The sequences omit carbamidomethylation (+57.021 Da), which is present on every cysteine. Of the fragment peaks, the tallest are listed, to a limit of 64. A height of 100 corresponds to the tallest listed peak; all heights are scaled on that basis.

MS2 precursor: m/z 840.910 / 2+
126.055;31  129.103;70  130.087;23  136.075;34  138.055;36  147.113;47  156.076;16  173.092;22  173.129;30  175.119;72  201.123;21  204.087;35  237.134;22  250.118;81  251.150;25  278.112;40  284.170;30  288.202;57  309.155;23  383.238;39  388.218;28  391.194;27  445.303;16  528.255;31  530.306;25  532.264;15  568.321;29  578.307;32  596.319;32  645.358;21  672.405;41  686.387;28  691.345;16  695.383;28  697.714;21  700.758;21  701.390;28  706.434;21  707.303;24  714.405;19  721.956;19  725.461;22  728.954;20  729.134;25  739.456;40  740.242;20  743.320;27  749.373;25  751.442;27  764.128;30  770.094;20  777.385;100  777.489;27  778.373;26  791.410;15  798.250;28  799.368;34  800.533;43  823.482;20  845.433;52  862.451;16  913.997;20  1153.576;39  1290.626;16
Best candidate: NYLHYQLHEQAHK, 90%
Mods: none | Monoisotopic mass: 1679.8168 Da | Matched intensity: 27% | Cleavages seen: 7 of 12 | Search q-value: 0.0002 | Protein match: 26S proteasome regulatory subunit RPN3 (G4LV41) | Location: 119-131 | Organism: Schistosoma mansoni | Stretches of unproven order: N1-Y2, Y5-Q6, H8-A11
Peaks accounted for: 129.103 is y1-H2O, 130.087 is y1-NH3, 136.075 is immonium Y, 147.113 is y1, 250.118 is a2, 278.112 is b2, 284.170 is y2, 391.194 is b3, 528.255 is b4, 749.373 is y6, 845.433 is y7-NH3, 862.451 is y7, 1153.576 is y9, 1290.626 is y10

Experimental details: Sampled organism(s): Schistosoma mansoni. Digestion enzyme: trypsin.